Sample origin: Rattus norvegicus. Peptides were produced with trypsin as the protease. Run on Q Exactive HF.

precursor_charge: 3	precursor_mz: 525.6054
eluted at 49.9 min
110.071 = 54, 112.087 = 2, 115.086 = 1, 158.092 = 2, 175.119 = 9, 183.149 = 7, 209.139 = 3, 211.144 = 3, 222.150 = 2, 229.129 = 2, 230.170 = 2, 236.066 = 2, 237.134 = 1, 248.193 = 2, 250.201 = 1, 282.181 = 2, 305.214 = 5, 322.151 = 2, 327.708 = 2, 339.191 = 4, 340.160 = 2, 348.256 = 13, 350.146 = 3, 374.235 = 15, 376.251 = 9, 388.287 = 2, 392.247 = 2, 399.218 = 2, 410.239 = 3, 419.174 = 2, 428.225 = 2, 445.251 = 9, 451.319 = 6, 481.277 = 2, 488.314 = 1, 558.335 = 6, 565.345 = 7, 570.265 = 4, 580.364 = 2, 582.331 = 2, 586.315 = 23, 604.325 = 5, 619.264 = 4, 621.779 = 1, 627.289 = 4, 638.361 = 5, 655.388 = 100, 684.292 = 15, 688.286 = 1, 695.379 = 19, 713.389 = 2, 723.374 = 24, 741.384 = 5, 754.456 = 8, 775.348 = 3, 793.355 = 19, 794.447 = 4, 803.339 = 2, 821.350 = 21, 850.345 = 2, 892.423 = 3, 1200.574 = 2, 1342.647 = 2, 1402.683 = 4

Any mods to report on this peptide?
Affirmative: a TMTpro tag on the N-terminus and phosphorylation on S1.

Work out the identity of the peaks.
175.119 y1; 445.251 y4; 558.335 y5; 655.388 y6; 754.456 y7; 684.292 b3; 821.350 b4; 158.092 y1-NH3; 229.129 y2-NH3; 428.225 y4-NH3; 638.361 y6-NH3; 586.315 b3-H3PO4; 723.374 b4-H3PO4; 803.339 b4-H2O; 793.355 a4; 183.149 int PI-CO; 209.139 int HV-CO; 211.144 int PI; 237.134 int HV; 282.181 int PIA; 350.146 int PDH; 410.239 int PIAQ; 481.277 int PIAQA; 110.071 imm. H; 112.087 imm. R-NH3; 305.214 tag ion

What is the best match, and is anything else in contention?
(tmtpro)-S(ph)PDHVPIAQAR - high

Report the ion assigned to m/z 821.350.
For m/z 821.350, the assignment is b4: the first 4 residues (SPDH), charge 1+.

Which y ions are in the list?
y1, y4, y5, y6 and y7.

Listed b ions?
b3 and b4.

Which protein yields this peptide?
Deleted in lymphocytic leukemia, 7 (Predicted), isoform CRA_a (Dleu7_predicted, A6K6C7), residues 42 to 52; number of other genes with the same peptide: 1.